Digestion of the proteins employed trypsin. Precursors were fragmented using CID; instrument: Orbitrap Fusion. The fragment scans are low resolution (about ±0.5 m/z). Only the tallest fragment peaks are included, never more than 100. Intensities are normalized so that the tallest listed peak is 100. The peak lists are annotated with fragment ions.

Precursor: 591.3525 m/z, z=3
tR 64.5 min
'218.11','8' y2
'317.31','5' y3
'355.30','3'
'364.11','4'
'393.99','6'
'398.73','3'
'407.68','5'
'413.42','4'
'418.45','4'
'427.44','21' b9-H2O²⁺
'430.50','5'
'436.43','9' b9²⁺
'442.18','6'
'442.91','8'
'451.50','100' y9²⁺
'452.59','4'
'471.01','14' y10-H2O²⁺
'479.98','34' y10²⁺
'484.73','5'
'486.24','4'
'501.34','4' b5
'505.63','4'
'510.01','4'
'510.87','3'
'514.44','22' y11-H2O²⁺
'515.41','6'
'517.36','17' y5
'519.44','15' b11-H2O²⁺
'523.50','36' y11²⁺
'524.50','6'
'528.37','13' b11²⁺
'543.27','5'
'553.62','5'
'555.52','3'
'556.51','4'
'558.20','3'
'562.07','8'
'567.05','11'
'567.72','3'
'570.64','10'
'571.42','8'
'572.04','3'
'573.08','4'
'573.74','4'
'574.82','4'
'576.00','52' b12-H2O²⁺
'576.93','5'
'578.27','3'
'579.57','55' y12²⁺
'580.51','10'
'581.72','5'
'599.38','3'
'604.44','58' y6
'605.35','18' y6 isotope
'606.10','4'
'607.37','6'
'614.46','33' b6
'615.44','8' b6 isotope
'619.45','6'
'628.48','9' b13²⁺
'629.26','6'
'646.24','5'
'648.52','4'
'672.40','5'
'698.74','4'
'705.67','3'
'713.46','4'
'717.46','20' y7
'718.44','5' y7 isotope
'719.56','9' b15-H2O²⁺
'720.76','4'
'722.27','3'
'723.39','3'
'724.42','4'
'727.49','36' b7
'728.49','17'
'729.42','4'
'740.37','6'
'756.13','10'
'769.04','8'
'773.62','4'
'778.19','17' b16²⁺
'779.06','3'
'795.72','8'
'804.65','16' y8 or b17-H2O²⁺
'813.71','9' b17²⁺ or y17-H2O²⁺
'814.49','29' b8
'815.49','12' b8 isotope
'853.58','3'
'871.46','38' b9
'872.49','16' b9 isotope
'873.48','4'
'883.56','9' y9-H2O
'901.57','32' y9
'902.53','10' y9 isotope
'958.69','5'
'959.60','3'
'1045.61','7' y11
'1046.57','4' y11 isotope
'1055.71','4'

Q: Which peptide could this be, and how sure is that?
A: KLDGSLLSGPSLSSLVAK
Confidence: 99%

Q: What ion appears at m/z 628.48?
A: The ion at m/z 628.48 is b13²⁺, corresponding to the first 13 residues (KLDGSLLSGPSLS), charge 2+.

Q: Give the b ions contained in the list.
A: b5, b6, b7, b8, b9, b11, b13 and b16.

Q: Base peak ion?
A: The identity of the m/z 451.50 peak is y9²⁺: the last 9 residues (PSLSSLVAK), charge 2+.

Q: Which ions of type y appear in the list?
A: y2, y3, y5, y6, y7, y9, y10, y11 and y12.